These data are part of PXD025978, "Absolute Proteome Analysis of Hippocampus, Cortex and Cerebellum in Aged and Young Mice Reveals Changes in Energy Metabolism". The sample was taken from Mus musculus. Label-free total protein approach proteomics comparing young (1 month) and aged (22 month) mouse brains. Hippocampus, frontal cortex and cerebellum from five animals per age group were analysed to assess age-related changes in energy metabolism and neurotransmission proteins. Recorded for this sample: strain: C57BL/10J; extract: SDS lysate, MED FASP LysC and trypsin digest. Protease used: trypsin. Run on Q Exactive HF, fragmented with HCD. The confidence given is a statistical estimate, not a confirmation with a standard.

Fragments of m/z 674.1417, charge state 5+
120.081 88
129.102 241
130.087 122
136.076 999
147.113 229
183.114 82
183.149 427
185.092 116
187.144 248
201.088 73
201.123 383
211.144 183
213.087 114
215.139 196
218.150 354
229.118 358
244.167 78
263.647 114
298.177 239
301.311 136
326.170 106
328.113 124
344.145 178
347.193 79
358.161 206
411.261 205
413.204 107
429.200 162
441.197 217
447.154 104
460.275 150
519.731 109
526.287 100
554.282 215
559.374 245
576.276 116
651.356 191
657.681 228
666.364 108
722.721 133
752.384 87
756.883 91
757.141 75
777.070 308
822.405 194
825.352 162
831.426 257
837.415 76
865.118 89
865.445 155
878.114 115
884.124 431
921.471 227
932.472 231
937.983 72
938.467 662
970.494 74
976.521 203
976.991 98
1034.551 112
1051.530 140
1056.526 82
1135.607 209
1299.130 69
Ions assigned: 147.113 y1 +K; 218.150 y2 +A; 347.193 y3 +E; 460.275 y4 +L; 976.521 y16++; 651.356 y16+++; 722.721 y18+++ +VD; 777.070 y19+++ +Y; 831.426 y20+++ +Y; 865.118 y21+++ +T; 884.124 y22+++ +G; 938.467 y23+++ +Y; 229.118 b2 +ID; 344.145 b3 +D; 441.197 b4 +P; 554.282 b5 +I; 1299.130 b21++; 129.102 y1-H2O; 130.087 y1-NH3; 201.123 a2; 413.204 a4; 526.287 a5; 183.149 internal-PI-CO; 185.092 internal-DP-CO; 201.088 internal-EA; 211.144 internal-PI; 213.087 internal-DP; 326.170 internal-DPI; 328.113 internal-DDP; 120.081 immonium F; 136.076 immonium Y; 865.445 y21+++ iso1
First choice: IDDPIYGTYYVDHINRRTQFENPVLEAK
How sure: very high
Chemical formula: C152H228N40O47
Calculated monoisotopic mass: 3365.6681 Da
Error: +1.2 ppm
Matched intensity: 62%